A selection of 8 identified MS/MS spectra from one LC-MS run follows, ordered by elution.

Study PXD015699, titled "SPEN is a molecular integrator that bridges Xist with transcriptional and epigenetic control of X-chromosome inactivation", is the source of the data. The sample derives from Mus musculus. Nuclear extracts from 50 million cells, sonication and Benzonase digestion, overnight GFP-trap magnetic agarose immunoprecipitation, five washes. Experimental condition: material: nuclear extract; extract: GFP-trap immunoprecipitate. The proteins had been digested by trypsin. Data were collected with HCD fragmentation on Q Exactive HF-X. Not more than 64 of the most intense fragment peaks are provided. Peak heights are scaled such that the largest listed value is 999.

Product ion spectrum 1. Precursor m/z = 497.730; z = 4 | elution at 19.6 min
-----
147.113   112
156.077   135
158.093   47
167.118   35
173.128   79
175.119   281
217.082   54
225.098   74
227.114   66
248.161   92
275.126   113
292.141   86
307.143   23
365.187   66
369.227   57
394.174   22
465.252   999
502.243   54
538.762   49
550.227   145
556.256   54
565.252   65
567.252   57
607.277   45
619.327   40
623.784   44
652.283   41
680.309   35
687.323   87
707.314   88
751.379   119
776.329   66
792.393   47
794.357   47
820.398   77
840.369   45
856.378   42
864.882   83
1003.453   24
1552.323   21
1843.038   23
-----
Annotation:
147.113  y1
365.187  y3
502.243  y4
687.323  y6
864.882  y15^2
565.252  b9^2
307.143  y5-17^2
856.378  y15-17^2
Ranking:
1) KMDEDRPQETAGQHSMK	fairly confident
Elemental formula: C79H130N26O30S2 | Calculated mass: 1986.8888 Da | Intensity explained: 14% | Source protein: Pre-mRNA cleavage complex 2 protein Pcf11 (Pcf11, G3X9Z4) | Position in protein: 561-577 | Species: Mus musculus | Order not fixed by the main ion series: K1-M2, D3-E9, T10-A11, G12-Q13, S15-M16

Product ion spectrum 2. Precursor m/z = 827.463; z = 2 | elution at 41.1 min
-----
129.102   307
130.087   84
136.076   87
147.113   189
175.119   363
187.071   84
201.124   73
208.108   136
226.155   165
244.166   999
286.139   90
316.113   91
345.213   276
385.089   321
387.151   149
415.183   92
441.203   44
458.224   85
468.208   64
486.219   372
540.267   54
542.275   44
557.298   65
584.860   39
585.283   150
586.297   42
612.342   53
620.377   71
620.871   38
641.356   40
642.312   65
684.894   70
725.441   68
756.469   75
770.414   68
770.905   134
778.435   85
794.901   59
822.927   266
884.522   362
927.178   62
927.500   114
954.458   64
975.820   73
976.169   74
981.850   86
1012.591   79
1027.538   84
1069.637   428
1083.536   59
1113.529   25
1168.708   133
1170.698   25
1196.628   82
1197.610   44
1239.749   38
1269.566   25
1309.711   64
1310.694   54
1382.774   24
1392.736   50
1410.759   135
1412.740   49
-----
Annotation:
147.113  y1
244.166  y2
345.213  y3
756.469  y8
884.522  y10
1069.637  y12
1168.708  y13
584.860  y13^2
1239.749  y14
620.377  y14^2
684.894  y15^2
286.139  b3
415.183  b4
486.219  b5
585.283  b6
642.312  b7
770.414  b8
1083.536  b13
542.275  b13^2
1196.628  b14
1309.711  b15
1410.759  b16
130.087  y1-17
226.155  y2-18
468.208  b5-18
1392.736  b16-18
129.102  a2
458.224  a5
187.071  internal GE
316.113  internal GEE
387.151  internal GEEA
Ranking:
1) VGEEAVGKGAGGALLTPK	confident
Elemental formula: C72H124N20O24 | Calculated mass: 1652.9097 Da | Intensity explained: 64% | Source protein: Zinc finger protein 687 (Znf687, Q9D2D7) | Position in protein: 886-903 | Species: Mus musculus | Order not fixed by the main ion series: V1-E3, G9-A10, G11-A13

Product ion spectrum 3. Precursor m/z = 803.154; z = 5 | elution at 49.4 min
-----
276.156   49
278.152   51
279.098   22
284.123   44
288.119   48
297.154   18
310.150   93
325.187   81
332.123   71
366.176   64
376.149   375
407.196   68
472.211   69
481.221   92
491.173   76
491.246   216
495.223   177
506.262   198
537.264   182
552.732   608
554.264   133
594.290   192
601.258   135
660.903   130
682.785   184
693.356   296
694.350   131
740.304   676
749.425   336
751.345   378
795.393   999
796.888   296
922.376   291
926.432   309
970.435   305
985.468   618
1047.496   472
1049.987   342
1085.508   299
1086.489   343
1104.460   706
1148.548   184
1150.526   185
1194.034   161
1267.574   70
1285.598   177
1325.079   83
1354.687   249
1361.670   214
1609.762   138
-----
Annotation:
276.156  y2
491.246  y4
1047.496  y9
1148.548  y10
1285.598  y11
1609.762  y14
537.264  y14^3
985.468  y17^2
1049.987  y18^2
1085.508  y19^2
310.150  b3
495.223  b9^2
1104.460  b10
552.732  b10^2
601.258  b11^2
682.785  b12^2
740.304  b13^2
1267.574  y11-18
796.888  y14-17^2
926.432  y16-17^2
279.098  internal YD
288.119  internal SEA
325.187  internal PQV
376.149  internal YDP
491.173  internal DPYD
Ranking:
1) THAKDGESYDPYDFSEAETQMPQVHTPKTDDSQEK	fairly confident
Elemental formula: C170H251N45O66S | Calculated mass: 4010.7388 Da | Intensity explained: 56% | Source protein: DNA replication licensing factor MCM3 (Mcm3, P25206) | Position in protein: 694-728 | Species: Mus musculus | Order not fixed by the main ion series: T1-A3, K4-Y9, F14-E16, T19-M21, P22-V24, P27-D31, S32-Q33, E34-K35

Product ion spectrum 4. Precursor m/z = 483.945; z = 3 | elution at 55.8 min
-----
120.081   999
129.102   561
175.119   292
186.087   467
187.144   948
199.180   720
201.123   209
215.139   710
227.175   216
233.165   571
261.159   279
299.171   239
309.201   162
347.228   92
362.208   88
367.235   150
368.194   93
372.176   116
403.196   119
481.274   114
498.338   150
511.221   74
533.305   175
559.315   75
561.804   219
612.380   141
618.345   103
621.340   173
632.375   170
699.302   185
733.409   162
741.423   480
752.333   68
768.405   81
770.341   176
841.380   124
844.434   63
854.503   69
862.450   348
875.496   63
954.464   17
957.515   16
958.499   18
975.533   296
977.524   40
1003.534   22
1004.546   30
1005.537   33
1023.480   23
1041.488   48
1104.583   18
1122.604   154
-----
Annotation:
347.228  y3
733.409  y6
862.450  y7
975.533  y8
1122.604  y9
561.804  y9^2
618.345  y10^2
215.139  b2
129.102  y1-18
844.434  y7-18
957.515  y8-18
958.499  y8-17
1104.583  y9-18
187.144  a2
362.208  internal TLF
372.176  internal LEE
120.081  Imm-F
Ranking:
1) ITLFLEEEKSLK	confident
Elemental formula: C67H112N14O21 | Calculated mass: 1448.8126 Da | Intensity explained: 45% | Source protein: Anillin (Anln, Q8K298) | Position in protein: 517-528 | Species: Mus musculus | Order not fixed by the main ion series: I1-T2, E7-K9, S10-K12
Probable co-eluting peptide: ANLLSLAASQHSGPS (3+), giving b2 186.087, b3 299.171, y7 699.302, y8 770.341, y9 841.380, y10 954.464, y11 1041.488

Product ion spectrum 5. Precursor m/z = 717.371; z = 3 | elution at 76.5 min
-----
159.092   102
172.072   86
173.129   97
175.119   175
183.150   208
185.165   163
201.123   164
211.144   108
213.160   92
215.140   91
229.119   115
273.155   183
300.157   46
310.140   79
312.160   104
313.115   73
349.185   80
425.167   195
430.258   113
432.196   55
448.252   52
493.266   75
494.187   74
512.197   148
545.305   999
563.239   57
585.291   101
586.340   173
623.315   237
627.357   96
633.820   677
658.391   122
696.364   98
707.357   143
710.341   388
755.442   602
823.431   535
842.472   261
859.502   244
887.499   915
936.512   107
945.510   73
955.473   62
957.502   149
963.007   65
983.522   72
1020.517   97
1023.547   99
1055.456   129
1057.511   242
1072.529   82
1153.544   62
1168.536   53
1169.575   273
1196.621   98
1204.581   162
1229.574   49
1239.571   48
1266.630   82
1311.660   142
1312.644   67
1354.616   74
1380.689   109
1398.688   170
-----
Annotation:
175.119  y1
623.315  y5
312.160  y5^2
710.341  y6
823.431  y7
936.512  y8
1023.547  y9
1266.630  y11
633.820  y11^2
213.160  b2
185.165  a2
300.157  internal DLA
Ranking:
1) LVGSEDLAVDQSIISPYTSR	fairly confident
Elemental formula: C93H152N24O34 | Calculated mass: 2149.0903 Da | Intensity explained: 25% | Source protein: Cysteine-rich protein 2-binding protein (Kat14, Q8CID0) | Position in protein: 574-593 | Species: Mus musculus | Order not fixed by the main ion series: L1-V2, G3-V9, D10-Q11, P16-S19

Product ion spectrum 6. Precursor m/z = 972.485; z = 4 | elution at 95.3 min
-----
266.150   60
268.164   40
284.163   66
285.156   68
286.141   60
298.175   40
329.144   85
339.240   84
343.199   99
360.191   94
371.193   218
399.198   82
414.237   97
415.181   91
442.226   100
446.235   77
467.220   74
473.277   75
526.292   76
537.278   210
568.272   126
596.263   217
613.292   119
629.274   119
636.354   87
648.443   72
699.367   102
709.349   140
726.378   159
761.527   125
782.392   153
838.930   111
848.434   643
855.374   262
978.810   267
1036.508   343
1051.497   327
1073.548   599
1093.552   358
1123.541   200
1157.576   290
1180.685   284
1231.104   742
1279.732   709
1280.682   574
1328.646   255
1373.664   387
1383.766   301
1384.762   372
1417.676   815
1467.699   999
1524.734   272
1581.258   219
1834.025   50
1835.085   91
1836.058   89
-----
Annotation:
782.392  y13^2
838.930  y14^2
1036.508  y17^2
1157.576  y19^2
1231.104  y20^2
1373.664  y23^2
1467.699  y25^2
978.810  y25^3
1581.258  y27^2
371.193  b4
442.226  b5
613.292  b7
726.378  b8
596.263  b7-17
709.349  b8-17
343.199  a4
414.237  a5
285.156  internal GNI
329.144  internal QAE
399.198  internal GNIN
Ranking:
1) AGIEAGNINITSGEVFEIEEHISERQAEVLAEFER	fairly confident
Elemental formula: C168H264N46O60 | Calculated mass: 3885.9021 Da | Intensity explained: 38% | Source protein: U4/U6 small nuclear ribonucleoprotein Prp4 (Prpf4, Q9DAW6) | Position in protein: 57-91 | Species: Mus musculus | Order not fixed by the main ion series: A1-E4, G6-N7, N9-I10, T11-S12, G13-V15, E17-I18, E19-H21, S23-R35
Probable co-eluting peptide: VEGEVDPEPVYIPTPSVIEPIKPLVLPQPDLSSTTK (4+), giving b3 286.141, b4 415.181, b6 629.274, y6 636.354, y8 848.434, b8 855.374, b10 1051.497, y10 1073.548

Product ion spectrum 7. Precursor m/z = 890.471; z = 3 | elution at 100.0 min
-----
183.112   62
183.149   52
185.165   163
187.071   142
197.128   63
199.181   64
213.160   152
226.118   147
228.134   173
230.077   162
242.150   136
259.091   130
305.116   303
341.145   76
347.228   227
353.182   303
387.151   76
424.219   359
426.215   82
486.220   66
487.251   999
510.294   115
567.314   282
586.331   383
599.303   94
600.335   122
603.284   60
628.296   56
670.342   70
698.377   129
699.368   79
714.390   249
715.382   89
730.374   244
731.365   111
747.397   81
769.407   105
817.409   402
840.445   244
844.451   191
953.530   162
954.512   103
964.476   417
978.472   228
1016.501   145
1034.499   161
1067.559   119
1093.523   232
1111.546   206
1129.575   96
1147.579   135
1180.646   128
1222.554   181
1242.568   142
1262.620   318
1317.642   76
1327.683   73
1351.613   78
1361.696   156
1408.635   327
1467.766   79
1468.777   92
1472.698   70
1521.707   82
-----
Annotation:
487.251  y4
600.335  y5
747.397  y6
978.472  y8
1262.620  y11
1361.696  y12
213.160  b2
599.303  b5
698.377  b6
769.407  b7
840.445  b8
953.530  b9
730.374  y6-17
185.165  a2
242.150  internal VAA
341.145  internal PQD
387.151  internal EEQ
486.220  internal VEEQ
Ranking:
1) IVEEQVAALNIQVGNLCQFLPQDK	confident
Elemental formula: C118H193N31O37S | Calculated mass: 2668.3894 Da | Intensity explained: 33% | Source protein: Structural maintenance of chromosomes protein 5 (Smc5, Q8CG46) | Position in protein: 160-183 | Species: Mus musculus | Order not fixed by the main ion series: I1-V2, E3-Q5, N10-Q12, G14-L16, C17-Q18, P21-K24

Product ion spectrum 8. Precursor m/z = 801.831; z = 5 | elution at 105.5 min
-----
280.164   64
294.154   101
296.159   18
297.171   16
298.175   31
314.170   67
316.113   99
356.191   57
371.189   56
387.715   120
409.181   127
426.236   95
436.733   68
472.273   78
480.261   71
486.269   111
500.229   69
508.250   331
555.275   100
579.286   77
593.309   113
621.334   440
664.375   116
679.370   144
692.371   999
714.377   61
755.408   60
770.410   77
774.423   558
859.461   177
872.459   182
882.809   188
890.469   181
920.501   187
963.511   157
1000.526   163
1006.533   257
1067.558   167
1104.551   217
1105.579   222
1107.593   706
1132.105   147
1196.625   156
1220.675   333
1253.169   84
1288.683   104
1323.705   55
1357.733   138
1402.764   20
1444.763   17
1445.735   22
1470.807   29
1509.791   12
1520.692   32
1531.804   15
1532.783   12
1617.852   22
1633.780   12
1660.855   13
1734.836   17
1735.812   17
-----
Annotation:
774.423  y6
387.715  y6^2
1107.593  y9
1220.675  y10
1357.733  y11
679.370  y11^2
1470.807  y12
1067.558  y18^2
1323.705  y23^2
882.809  y23^3
920.501  y24^3
1444.763  y25^2
963.511  y25^3
294.154  b3
409.181  b4
508.250  b5
621.334  b6
692.371  b7
890.469  b9
872.459  b17^2
436.733  b9-18^2
486.269  b10-18^2
664.375  a7
280.164  internal PTV-18
298.175  internal PTV
314.170  internal VDV
356.191  internal NQL
371.189  internal QEL
426.236  internal PTVQ
555.275  internal PTVQE
Ranking:
1) GHVDVLAPTVQELAALEKEAQTSFLHLGYLPNQLFR	fairly confident
Elemental formula: C183H286N48O53 | Calculated mass: 4004.1160 Da | Intensity explained: 71% | Source protein: ATP-dependent RNA helicase DDX1 (Ddx1, Q91VR5) | Position in protein: 703-738 | Species: Mus musculus | Order not fixed by the main ion series: G1-V3, P8-T9, V10-Q11, A14-E17, E19-F24, G28-L30, P31-R36